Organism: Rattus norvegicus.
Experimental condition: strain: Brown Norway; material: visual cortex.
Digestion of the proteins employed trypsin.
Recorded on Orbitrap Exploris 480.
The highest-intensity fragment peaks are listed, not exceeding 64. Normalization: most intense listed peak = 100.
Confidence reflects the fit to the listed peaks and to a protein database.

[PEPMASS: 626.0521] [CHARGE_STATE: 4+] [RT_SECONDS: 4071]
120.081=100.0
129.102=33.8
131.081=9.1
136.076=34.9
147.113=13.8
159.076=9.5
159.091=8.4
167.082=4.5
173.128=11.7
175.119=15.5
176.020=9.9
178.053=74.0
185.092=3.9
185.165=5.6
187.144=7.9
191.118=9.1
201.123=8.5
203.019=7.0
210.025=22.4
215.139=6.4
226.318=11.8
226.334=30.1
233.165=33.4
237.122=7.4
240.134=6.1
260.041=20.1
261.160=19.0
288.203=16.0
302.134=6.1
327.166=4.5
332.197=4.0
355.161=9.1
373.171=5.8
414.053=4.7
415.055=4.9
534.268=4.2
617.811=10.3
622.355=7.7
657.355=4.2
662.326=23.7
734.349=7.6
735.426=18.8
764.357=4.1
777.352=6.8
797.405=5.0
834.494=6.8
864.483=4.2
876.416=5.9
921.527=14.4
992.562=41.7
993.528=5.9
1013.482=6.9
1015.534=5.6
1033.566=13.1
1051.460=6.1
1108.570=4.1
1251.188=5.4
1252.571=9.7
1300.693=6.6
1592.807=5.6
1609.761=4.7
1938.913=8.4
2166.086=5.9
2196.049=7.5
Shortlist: {"GTFGSLSELHCDKLHVDPENFR": "90%"}
Molecular formula: C109H165N31O35S; Neutral mass: 2500.179 Da; Stretches of unproven order: G1-T2, G4-L6, S7-L9, H10-L14, P18-F21
Fragment assignments: 120.08 -> imm(F); 131.08 -> a2; 159.08 -> b2; 175.12 -> y1; 662.33 -> y5; 777.35 -> y6; 876.42 -> y7; 1013.48 -> y8; 1609.76 -> y13; 1938.91 -> y16; 2196.05 -> y19